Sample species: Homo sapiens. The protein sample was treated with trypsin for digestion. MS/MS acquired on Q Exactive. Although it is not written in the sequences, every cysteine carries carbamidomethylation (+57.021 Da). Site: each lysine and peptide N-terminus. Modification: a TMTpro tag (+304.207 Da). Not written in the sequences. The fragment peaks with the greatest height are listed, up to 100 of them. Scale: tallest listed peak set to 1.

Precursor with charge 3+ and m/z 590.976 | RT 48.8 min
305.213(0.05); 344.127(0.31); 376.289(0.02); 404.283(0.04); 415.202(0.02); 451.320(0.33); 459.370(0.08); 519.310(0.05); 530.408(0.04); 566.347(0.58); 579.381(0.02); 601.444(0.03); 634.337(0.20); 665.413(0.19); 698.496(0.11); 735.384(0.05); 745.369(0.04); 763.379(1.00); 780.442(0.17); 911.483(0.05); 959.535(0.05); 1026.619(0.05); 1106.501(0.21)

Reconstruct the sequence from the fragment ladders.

Given a precursor m/z of 590.976 and a charge of 3+, the neutral mass equals 1769.906 Da.

y series, C-terminal residue first, counted from water plus a proton (19.018):
y1 451.320: +432.302 = K(+304.21)
y2 566.347: +115.027 = D
y3 665.413: +99.066 = V
y4 780.442: +115.029 = D
y5 911.483: +131.041 = M
Mass difference, last y ion to MH+: 859.43 = a gap, not read here

b series | from N-terminus | start H+ (1.007):
b1 404.283: +403.276 = V with the terminal +304.21
b2 519.310: +115.027 = D
b3 634.337: +115.027 = D
b4 763.379: +129.042 = E
b ion 1106.501: +343.122 = a gap, not read here
From the last b ion up to MH+ less water: 646.40 = a gap, not read here

b 763.379 plus y 911.483 differs from the neutral mass plus two protons by 97.06 = P

Match = VDDEPMDVDK, mass (calc.) = 1769.900 Da.

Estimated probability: 99%
Annotated peaks: cleaved tag at 305.213, int PMD at 344.127, a1 at 376.289, b1 at 404.283, y1 at 451.320, b2 at 519.310, y2 at 566.347, b3 at 634.337, y3 at 665.413, a4 at 735.384, b4-H2O at 745.369, b4 at 763.379, y4 at 780.442, y5 at 911.483, b7 at 1106.501